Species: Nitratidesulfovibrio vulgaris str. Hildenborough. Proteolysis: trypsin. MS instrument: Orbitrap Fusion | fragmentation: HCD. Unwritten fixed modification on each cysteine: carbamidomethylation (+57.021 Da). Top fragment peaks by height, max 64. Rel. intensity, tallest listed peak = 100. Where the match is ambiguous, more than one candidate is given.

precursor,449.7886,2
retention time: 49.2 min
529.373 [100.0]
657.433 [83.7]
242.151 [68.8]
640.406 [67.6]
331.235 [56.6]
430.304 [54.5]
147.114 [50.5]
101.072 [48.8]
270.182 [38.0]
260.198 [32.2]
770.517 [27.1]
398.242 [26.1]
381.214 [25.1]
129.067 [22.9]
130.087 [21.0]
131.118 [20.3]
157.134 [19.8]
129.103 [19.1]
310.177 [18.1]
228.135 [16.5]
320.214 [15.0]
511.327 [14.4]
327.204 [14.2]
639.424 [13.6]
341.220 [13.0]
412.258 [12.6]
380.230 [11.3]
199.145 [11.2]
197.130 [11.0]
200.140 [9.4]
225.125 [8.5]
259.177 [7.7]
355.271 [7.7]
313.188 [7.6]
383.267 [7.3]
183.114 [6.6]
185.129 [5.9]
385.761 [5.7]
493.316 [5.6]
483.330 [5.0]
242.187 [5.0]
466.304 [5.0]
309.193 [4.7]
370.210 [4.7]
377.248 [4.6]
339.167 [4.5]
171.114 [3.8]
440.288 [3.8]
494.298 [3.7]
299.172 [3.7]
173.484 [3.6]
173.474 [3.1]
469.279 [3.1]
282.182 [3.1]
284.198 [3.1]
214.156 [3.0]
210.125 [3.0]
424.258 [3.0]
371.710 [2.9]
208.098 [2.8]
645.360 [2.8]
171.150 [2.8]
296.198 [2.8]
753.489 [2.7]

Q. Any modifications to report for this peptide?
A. Nope.

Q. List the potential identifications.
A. GALQVVAIK
Match confidence: confident, 99%

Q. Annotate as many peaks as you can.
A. 101.072 (a2), 129.067 (b2), 129.103 (y1-H2O), 130.087 (y1-NH3), 147.114 (y1), 157.134 (int(AL-CO)), 171.114 (int(VA)), 171.150 (int(VV-CO)), 185.129 (int(AL)), 199.145 (int(VV)), 200.140 (int(QV-CO)), 214.156 (a3), 228.135 (int(QV)), 242.151 (b3), 242.187 (y2-H2O), 260.198 (y2), 270.182 (int(VVA)), 284.198 (int(VAI)), 313.188 (int(ALQ)), 327.204 (int(QVV)), 331.235 (y3), 341.220 (int(LQV)), 370.210 (b4), 377.248 (y7-NH3 2+), 383.267 (int(VVAI)), 385.761 (y7 2+), 398.242 (int(QVVA)), 412.258 (int(ALQV)), 430.304 (y4), 440.288 (int(LQVV)), 469.279 (b5), 529.373 (y5), 640.406 (y6-NH3), 657.433 (y6), 753.489 (y7-NH3), 770.517 (y7)

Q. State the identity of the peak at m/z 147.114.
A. It is y1 at m/z 147.114: the last residue (K), charge 1+.

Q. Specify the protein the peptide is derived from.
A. Chaperonin GroEL (groEL, Q72AL6), residues 269 to 277.

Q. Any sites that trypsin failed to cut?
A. Zero.